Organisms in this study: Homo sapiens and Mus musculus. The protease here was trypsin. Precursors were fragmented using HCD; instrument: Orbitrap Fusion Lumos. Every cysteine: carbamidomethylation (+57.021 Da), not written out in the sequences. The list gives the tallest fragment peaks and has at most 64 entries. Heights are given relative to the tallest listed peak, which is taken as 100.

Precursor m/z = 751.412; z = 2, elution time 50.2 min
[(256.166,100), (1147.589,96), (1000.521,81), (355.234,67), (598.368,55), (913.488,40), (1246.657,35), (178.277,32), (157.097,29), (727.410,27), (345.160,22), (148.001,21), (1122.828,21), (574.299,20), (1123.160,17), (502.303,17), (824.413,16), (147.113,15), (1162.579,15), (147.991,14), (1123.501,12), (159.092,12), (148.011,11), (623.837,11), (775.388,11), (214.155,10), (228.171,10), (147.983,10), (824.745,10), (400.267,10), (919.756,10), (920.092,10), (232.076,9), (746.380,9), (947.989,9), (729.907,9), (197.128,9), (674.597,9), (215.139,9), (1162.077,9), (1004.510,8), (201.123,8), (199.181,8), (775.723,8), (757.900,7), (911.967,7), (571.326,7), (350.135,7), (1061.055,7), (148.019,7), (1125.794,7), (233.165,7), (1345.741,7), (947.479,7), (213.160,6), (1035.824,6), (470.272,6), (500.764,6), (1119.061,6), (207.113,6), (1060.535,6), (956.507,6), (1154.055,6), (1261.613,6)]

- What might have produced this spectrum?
  1) [Carbamyl]-LVVFSWEPTPRK 90%

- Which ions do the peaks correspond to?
  147.113 y1, 400.267 y3, 598.368 y5, 727.410 y6, 913.488 y7, 1000.521 y8, 500.764 y8^2+, 1147.589 y9, 574.299 y9^2+, 1246.657 y10, 623.837 y10^2+, 157.097 b1, 256.166 b2, 355.234 b3, 502.303 b4, 571.326 b5-18, 228.171 a2, 159.092 imm W

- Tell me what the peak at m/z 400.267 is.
  The peak at m/z 400.267 is assigned to y3, which represents the last 3 residues (PRK), charge 1+.

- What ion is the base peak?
  The m/z 256.166 peak is b2, meaning the first 2 residues (LV), charge 1+.